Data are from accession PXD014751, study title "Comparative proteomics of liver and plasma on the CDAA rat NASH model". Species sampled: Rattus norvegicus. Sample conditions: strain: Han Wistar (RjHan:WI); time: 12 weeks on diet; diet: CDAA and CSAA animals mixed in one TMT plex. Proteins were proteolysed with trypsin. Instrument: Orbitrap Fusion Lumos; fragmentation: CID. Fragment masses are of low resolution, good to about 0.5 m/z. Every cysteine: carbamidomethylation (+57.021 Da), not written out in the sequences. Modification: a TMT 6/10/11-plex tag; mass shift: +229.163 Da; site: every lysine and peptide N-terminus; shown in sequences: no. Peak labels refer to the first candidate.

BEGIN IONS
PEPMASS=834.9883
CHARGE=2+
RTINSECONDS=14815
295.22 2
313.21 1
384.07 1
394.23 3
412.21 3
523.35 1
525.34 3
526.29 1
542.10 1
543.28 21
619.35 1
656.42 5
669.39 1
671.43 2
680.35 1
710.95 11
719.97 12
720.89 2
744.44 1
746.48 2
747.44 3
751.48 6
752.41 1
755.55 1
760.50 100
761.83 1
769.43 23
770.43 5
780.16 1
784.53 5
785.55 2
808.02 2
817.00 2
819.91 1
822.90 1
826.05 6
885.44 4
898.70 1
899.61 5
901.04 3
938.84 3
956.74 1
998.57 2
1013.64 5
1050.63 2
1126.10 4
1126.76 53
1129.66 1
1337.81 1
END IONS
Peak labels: y5 543.28; y6 656.42; y9 885.44; b5 784.53; b6 899.61; b8 1013.64; b9 1126.76; b11 1337.81; y5-H2O 525.34; p-H2O^2 826.05; b5+i 785.55
Interpretation: LTNILDGGLPNTVL (secure, 99%)
Mods: only the fixed ones; Formula: C72[13C]4H130N17[15N]O23; Calculated mass: 1667.9661 Da; Precursor mass error: -2.4 ppm; Bond coverage: 5 of 13; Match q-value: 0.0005; Observed mass: 1667.962 Da; Order taken from the database: L1-L5, P10-N11, T12-L14